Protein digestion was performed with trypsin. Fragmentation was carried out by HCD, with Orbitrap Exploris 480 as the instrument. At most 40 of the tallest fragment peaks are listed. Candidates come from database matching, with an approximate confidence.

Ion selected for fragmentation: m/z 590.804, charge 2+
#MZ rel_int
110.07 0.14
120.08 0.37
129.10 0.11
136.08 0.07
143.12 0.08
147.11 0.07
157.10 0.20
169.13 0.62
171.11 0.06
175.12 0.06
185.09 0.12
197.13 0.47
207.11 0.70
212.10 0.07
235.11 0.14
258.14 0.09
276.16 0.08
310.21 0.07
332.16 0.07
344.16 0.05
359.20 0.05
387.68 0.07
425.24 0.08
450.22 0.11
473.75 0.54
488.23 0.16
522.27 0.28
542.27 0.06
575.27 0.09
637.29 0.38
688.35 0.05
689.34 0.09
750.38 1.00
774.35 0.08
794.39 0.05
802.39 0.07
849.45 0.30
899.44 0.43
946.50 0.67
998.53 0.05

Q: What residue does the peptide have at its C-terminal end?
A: Arginine, i.e. R.

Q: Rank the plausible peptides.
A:
1. SFPVLDYSPR (almost certain)

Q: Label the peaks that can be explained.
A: 120.08 is imm(F), 136.08 is imm(Y), 169.13 is internal PV-CO, 175.12 is y1, 197.13 is internal PV, 207.11 is a2, 235.11 is b2, 310.21 is internal PVL, 332.16 is b3, 359.20 is y3, 425.24 is internal PVLD, 473.75 is y8++, 522.27 is y4, 637.29 is y5, 750.38 is y6, 849.45 is y7, 946.50 is y8
Probable co-eluting peptide: SPFGTFHVPNISPDEK (3+), giving 147.11 is y1, 185.09 is b2, 488.23 is y4, 575.27 is y5, 688.35 is y6, 774.35 is b7, 802.39 is y7, 899.44 is y8